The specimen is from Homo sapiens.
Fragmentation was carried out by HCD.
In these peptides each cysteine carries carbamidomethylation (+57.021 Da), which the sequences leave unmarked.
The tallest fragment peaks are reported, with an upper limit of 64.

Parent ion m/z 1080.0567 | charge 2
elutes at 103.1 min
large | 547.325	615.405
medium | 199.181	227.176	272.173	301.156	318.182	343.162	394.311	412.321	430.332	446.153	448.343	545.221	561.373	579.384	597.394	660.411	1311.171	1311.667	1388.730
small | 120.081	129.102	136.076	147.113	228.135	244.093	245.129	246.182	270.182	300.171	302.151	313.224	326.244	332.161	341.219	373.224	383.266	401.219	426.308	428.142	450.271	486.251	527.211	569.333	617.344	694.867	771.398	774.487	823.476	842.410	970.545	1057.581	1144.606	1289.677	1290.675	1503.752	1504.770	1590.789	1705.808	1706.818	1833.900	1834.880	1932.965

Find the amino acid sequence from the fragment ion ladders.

The precursor, m/z 1080.0567 with charge state 2+, has neutral mass 2158.099 Da.

The y series is read from the C-terminus and starts from water plus a proton (19.018):
y1 147.113: +128.095 = K
y2 246.182: +99.069 = V
y4 450.271: +204.089 = perhaps F + G (order unknown)
y5 547.325: +97.054 = P
y6 660.411: +113.086 = L/I
y7 823.476: +163.065 = Y
y8 970.545: +147.069 = F
y9 1057.581: +87.036 = S
y10 1144.606: +87.025 = S
y12 1388.730: +244.124 = perhaps F + P, or L/I + M (order unknown)
y13 1503.752: +115.022 = D
y14 1590.789: +87.037 = S
y15 1705.808: +115.019 = D
Intact peptide (MH+) less the final y ion: 453.30 = a gap of unknown composition

b ions: N-terminus first, starting mass one proton (1.007):
b2 227.176: +226.169 = perhaps L/I + L/I
b3 326.244: +99.068 = V
b4 383.266: +57.022 = G
b(n) 569.333: +186.067 = perhaps W, or A + D, or E + G (order unknown)
b(n) 771.398: +202.065 = perhaps A + M, or D + S (order unknown)

Across the two ladders, b 383.266 to the complement of y 1705.808: 71.04 = A

What the steps support is [226.169 Da]VGADSD[244.124 Da]SSFYLP[204.089 Da]VK; they leave the rest open. L stands for leucine or isoleucine, which have the same mass.

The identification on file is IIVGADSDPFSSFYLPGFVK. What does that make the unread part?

- II: calculated 226.168, observed 226.169
- PF: calculated 244.121, observed 244.124
- GF: calculated 204.090, observed 204.089
Whole peptide: calculated 2158.099 Da, measured 2158.099.

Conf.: 99%
Ion assignments: 147.113: y1; 246.182: y2; 450.271: y4; 547.325: y5; 660.411: y6; 823.476: y7; 970.545: y8; 1057.581: y9; 1144.606: y10; 1388.730: y12; 694.867: y12^2; 1503.752: y13; 1590.789: y14; 1705.808: y15; 1932.965: y18; 227.176: b2; 326.244: b3; 383.266: b4; 569.333: b6; 771.398: b8; 129.102: y1-18; 199.181: a2; 228.135: internal VGA; 244.093: internal GAD; 245.129: internal PF; 270.182: internal IVG; 302.151: internal PGF; 332.161: internal PFS; 341.219: internal IVGA; 343.162: internal VGAD; 401.219: internal PGFV; 120.081: Imm-F; 136.076: Imm-Y; 1706.818: y15 13C